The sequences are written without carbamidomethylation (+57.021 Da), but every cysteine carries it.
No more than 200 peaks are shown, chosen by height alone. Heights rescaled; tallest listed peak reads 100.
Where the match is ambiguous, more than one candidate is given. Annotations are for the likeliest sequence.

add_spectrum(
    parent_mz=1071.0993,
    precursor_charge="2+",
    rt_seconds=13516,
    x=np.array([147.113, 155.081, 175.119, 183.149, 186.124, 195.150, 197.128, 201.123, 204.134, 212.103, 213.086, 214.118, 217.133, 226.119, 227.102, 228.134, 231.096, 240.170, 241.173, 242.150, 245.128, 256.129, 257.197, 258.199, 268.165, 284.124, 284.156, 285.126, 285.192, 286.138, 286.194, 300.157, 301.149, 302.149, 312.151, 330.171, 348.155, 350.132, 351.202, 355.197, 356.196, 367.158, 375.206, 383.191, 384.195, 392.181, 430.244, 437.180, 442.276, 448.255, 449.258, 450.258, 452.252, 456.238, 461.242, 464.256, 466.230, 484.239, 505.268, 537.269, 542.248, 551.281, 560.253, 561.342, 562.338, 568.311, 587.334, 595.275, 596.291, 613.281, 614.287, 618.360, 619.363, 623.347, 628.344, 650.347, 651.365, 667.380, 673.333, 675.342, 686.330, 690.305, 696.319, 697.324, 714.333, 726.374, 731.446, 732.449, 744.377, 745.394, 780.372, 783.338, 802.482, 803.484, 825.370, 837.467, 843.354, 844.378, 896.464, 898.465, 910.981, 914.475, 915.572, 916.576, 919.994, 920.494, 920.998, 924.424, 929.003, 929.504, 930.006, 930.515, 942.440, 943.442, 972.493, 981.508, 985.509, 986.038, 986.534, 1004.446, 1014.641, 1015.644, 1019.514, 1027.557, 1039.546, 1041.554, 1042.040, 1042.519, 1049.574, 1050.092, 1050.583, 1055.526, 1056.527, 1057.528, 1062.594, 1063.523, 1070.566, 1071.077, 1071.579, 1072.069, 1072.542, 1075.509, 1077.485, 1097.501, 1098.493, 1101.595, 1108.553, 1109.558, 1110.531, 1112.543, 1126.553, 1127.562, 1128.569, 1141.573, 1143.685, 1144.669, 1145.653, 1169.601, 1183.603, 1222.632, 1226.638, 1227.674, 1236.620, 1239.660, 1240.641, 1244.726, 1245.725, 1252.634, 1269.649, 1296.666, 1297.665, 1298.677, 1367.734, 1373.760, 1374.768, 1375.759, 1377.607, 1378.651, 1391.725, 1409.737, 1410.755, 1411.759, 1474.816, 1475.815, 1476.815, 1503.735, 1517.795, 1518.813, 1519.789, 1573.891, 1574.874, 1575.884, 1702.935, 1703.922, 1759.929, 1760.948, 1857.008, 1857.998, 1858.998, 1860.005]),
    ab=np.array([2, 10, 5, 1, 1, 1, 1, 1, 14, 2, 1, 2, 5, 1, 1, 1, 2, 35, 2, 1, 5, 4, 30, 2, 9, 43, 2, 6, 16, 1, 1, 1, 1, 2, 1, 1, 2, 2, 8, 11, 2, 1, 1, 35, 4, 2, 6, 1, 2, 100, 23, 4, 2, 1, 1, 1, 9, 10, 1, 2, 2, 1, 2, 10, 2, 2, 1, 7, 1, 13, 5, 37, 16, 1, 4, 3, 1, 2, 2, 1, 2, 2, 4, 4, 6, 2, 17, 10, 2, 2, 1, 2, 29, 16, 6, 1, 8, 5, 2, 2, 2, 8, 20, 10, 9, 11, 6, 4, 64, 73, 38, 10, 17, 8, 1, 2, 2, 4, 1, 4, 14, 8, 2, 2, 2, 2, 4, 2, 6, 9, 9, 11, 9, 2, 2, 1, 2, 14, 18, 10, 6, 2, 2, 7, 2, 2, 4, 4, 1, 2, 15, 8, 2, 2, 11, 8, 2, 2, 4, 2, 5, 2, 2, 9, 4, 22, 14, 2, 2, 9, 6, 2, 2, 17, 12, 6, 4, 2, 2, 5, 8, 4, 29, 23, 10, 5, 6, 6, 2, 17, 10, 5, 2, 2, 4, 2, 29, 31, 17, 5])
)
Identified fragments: y1+ 147.113, internal PG 155.081, y2-H2O+ 186.124, internal VT 201.123, y2+ 204.134, internal TE-H2O 213.086, internal PF-CO 217.133, internal TE 231.096, internal ALG 242.150, internal PF 245.128, a2+ 257.197, a2+ M+1 258.199, b2-NH3+ 268.165, internal PGE 284.124, internal PGE M+1 285.126, b2+ 285.192, internal GEV 286.138, b2+ M+1 286.194, internal PFG 302.149, y3+ 351.202, internal PGEV 383.191, internal PGEV M+1 384.195, y4-H2O+ 430.244, y4+ 448.255, y4+ M+1 449.258, y4+ M+2 450.258, internal PGEVT 484.239, b5-NH3+ 551.281, y5+ 561.342, b5+ 568.311, internal PGEVTE 613.281, internal PGEVTE M+1 614.287, y6+ 618.360, y6+ M+1 619.363, b6-NH3+ 650.347, b6+ 667.380, y7+ 731.446, y7+ M+1 732.449, y8+ 802.482, y8+ M+1 803.484, y9+ 915.572, y9+ M+1 916.576, y18-H2O++ 919.994, y18-H2O++ M+1 920.494, y18-H2O++ M+2 920.998, y18++ 929.003, y18++ M+1 929.504, y18++ M+2 930.006, y18++ M+3 930.515, b9-NH3+ 981.508, y10+ 1014.641, y10+ M+1 1015.644, precursor-NH3++ 1062.594, b10-NH3+ 1110.531, y11+ 1143.685, b11+ 1226.638, y12+ 1244.726, y12+ M+1 1245.725, y13+ 1373.760, y13+ M+1 1374.768, b13+ 1410.755, b13+ M+1 1411.759, y14+ 1474.816, y14+ M+1 1475.815, y14+ M+2 1476.815, y15+ 1573.891, y16+ 1702.935, y17+ 1759.929, y18+ 1857.008, y18+ M+1 1857.998, y18+ M+2 1858.998, y18+ M+3 1860.005
Assignment: [Carbamyl]-KLPGEVTETEVIALGLPFGK (0.98)
Modified residues: carbamylation on the N-terminus; Elemental formula: C98H161N23O30; Theoretical neutral mass: 2140.1780 Da; Stretches of unproven order: K1-L2

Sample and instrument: Organism(s): Homo sapiens. The protease here was trypsin. The fragments were produced by HCD.